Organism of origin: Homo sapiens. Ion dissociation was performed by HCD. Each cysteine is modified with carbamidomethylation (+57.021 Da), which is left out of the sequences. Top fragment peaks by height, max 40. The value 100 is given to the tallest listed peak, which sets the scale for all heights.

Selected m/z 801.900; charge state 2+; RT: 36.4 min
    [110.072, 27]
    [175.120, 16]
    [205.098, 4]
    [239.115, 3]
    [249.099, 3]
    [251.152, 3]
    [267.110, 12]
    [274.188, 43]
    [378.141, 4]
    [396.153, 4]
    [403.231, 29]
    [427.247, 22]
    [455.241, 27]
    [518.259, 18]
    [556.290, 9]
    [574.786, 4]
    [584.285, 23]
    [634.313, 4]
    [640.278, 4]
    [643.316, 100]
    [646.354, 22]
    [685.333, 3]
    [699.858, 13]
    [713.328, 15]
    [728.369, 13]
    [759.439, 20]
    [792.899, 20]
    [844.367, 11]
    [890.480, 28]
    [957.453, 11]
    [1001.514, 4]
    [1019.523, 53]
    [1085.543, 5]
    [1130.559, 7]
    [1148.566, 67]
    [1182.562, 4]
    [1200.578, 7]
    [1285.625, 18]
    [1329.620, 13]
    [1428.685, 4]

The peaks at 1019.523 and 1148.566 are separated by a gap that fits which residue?
Gap: 129.043 | Match: glutamate (E) | Residue mass: 129.043

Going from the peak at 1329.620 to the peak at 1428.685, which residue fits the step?
The difference is 99.065, which corresponds to valine (V), residue mass 99.068.

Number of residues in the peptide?
Number of residues: 13.

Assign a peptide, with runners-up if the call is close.
FGIHEEMLKDEVR [firm]

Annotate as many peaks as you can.
643.316 [y10(2+)] | 1148.566 [y9] | 1019.523 [y8] | 274.188 [y2] | 403.231 [y3] | 890.480 [y7] | 455.241 [b4] | 110.072 [immonium H] | 584.285 [b5] | 646.354 [y5] | 427.247 [a4] | 759.439 [y6] | 792.899 [prec-H2O(2+)] | 1285.625 [y10] | 518.259 [y4] | 175.120 [y1] | 713.328 [b6] | 728.369 [y12(2+)] | 699.858 [y11(2+)] | 1329.620 [b11] | 267.110 [int. HE] | 957.453 [b8] | 844.367 [b7] | 556.290 [a5] | 1200.578 [b10] | 1130.559 [y9-H2O] | 1085.543 [b9] | 205.098 [b2] | 574.786 [y9(2+)] | 1001.514 [y8-H2O] | 634.313 [y10-H2O(2+)] | 1428.685 [b12] | 396.153 [int. HEE] | 1182.562 [b10-H2O] | 378.141 [int. HEE-H2O] | 685.333 [a6] | 251.152 [int. IH] | 239.115 [int. HE-CO] | 249.099 [int. HE-H2O]

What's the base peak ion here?
It is y10(2+) at m/z 643.316: the last 10 residues (HEEMLKDEVR), charge 2+.